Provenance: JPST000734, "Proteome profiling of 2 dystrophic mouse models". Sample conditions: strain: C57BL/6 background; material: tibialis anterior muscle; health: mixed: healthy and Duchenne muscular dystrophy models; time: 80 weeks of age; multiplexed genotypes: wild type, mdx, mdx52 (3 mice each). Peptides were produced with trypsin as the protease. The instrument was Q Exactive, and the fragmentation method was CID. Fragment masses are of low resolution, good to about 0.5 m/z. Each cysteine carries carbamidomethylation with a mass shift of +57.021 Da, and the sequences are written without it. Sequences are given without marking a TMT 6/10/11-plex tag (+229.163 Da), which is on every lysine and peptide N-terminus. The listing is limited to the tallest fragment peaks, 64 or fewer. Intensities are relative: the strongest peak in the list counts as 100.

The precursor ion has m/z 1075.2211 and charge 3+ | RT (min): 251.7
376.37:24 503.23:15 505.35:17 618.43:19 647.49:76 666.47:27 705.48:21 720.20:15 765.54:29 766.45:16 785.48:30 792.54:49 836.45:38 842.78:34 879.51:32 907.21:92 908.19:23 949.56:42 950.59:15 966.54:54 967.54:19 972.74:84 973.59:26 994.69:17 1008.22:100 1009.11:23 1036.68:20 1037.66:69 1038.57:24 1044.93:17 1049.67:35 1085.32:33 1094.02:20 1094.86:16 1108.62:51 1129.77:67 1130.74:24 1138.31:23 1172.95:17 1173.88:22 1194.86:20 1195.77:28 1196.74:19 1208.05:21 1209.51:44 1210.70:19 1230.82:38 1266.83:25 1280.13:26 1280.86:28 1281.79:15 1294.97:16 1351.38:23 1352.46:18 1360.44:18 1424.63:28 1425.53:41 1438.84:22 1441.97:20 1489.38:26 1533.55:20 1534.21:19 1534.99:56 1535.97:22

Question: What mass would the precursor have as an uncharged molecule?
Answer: 3222.641 Da, from (m/z − 1.00728) × 3.

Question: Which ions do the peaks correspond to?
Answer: [(972.74, "b16++"), (1037.66, "y7"), (1108.62, "y18++"), (836.45, "b5"), (1280.86, "y9"), (1424.63, "b24++"), (1038.57, "y7 isotope"), (376.37, "y1"), (1194.86, "y20++"), (1094.02, "b18++"), (1036.68, "b17++"), (1044.93, "y17++"), (1281.79, "y9 isotope")]

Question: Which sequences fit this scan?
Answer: LENHLATQASNSHITPQDLSMAMQK (confident)